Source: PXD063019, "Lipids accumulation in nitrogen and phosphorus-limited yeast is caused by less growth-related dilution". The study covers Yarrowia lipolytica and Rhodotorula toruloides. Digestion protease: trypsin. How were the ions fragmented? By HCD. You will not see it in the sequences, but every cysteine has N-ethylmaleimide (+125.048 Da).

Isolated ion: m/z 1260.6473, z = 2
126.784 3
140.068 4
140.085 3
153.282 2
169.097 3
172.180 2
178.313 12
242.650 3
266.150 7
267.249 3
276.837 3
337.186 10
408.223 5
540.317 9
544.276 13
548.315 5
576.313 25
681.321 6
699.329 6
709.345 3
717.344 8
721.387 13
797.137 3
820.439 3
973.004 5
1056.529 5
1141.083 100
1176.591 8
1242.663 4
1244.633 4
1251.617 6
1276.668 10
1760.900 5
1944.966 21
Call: APAPPAAPSPSTAQPQFVESVMAIR
Conf.: probable
Modified residues: none | Monoisotopic mass: 2519.2842 Da | Precursor mass error: -1.7 ppm | Bonds covered: 6 of 24 | Neutral mass: 2519.280 Da
Interpreted peaks: 1276.668 -> y11 | 1760.900 -> y16 | 1944.966 -> y18 | 973.004 -> y18 2+ | 1141.083 -> y22 2+ | 1176.591 -> y23 2+ | 169.097 -> b2 | 337.186 -> b4 | 576.313 -> b7 | 1244.633 -> b14 | 548.315 -> a7 | 266.150 -> int PAP